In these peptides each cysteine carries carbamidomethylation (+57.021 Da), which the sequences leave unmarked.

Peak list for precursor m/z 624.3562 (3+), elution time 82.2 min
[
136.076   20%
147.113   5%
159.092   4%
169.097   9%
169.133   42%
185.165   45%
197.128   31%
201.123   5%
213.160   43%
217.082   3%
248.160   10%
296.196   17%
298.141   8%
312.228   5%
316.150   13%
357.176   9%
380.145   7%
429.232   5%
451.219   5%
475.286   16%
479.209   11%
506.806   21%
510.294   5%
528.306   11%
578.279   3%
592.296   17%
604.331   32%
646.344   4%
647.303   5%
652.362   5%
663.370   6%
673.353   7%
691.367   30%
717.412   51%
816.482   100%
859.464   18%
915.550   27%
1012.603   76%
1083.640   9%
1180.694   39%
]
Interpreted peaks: 147.113 y1, 248.160 y2, 475.286 y4, 604.331 y5, 717.412 y6, 816.482 y7, 915.550 y8, 1012.603 y9, 506.806 y9++, 1083.640 y10, 1180.694 y11, 213.160 b2, 312.228 b3, 528.306 b5, 691.367 b6, 663.370 y12-H2O++, 510.294 b5-H2O, 673.353 b6-H2O, 185.165 a2, 169.097 internal PA, 169.133 internal PV-CO, 197.128 internal PV, 201.123 internal VT, 217.082 internal TD, 296.196 internal PVV, 298.141 internal VTD-H2O, 316.150 internal VTD, 357.176 internal IEN, 380.145 internal TDY, 429.232 internal LVTD, 652.362 internal PVVIEN, 136.076 immonium Y
Possible sequences: {"VLVTDYPAPVVIENLTK": "confident"}
Intensity explained: 91% | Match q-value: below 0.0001 | Residues whose order the peaks leave open: V1-L2, T4-D5, N14-L15

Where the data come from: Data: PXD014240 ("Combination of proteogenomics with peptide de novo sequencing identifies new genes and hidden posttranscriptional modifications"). Sample: Sordaria macrospora. Conditions of this sample: strain: R19027 (wild type); genotype: wild type; genome: PRJNA391581; material: mycelium; time: 7 days; medium: BMM liquid medium; method: trypsin digestion, pH 8. Peptides were generated by digestion with trypsin.